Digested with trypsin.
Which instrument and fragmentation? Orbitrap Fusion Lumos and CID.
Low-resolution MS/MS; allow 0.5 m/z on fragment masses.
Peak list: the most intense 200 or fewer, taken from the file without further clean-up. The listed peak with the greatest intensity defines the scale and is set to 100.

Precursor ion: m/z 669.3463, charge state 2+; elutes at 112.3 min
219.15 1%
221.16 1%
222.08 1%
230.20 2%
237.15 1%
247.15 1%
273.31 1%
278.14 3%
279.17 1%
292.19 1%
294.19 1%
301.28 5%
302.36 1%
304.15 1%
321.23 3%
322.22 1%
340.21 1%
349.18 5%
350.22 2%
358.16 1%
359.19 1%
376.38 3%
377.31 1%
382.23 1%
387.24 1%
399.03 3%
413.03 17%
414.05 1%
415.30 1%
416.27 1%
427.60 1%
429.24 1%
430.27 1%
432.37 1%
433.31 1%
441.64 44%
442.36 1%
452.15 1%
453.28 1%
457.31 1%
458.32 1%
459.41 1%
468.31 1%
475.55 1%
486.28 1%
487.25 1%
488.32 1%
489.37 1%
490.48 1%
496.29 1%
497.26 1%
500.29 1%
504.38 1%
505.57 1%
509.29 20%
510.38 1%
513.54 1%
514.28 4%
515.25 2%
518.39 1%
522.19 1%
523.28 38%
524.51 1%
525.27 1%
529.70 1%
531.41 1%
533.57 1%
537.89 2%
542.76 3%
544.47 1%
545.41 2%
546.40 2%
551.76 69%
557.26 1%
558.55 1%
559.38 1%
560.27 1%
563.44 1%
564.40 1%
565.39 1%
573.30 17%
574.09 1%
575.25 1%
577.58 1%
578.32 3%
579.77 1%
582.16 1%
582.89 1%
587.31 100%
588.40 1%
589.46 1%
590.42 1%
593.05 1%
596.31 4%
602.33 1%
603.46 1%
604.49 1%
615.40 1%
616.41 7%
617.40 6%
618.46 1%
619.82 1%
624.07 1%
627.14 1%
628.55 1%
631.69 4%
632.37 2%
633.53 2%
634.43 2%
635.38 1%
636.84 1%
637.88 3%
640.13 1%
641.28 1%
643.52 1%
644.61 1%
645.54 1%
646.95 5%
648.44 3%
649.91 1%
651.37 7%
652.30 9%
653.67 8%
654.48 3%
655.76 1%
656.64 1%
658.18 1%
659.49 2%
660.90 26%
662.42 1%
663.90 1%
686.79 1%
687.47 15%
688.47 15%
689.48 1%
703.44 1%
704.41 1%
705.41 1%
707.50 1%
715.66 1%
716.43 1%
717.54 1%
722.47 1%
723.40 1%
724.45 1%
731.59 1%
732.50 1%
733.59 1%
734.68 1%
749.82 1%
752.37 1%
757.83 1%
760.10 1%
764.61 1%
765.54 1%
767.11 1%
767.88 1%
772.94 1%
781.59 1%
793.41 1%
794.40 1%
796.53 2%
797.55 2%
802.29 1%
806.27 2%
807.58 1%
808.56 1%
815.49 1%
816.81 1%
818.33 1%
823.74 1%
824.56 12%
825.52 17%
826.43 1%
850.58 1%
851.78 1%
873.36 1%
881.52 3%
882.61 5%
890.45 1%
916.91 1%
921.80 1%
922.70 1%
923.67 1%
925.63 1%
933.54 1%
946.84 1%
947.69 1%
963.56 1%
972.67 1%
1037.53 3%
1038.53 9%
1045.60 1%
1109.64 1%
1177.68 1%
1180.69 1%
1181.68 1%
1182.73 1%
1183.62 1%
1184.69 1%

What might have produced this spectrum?
#1 [TMT6plex]-APFAAHGYGAF: confident

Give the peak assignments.
b1 301.28
b6^2 413.03
b7^2 441.64
y5 514.28
b9^2 551.76
b4 616.41
y6 651.37
b5 687.47
b6 824.56
b7 881.52
y10 1037.53

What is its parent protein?
Proteasome subunit beta type-2 (PSMB2, P49721), residues 127 to 137.

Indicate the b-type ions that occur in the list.
b1, b4, b5, b6, b7 and b9.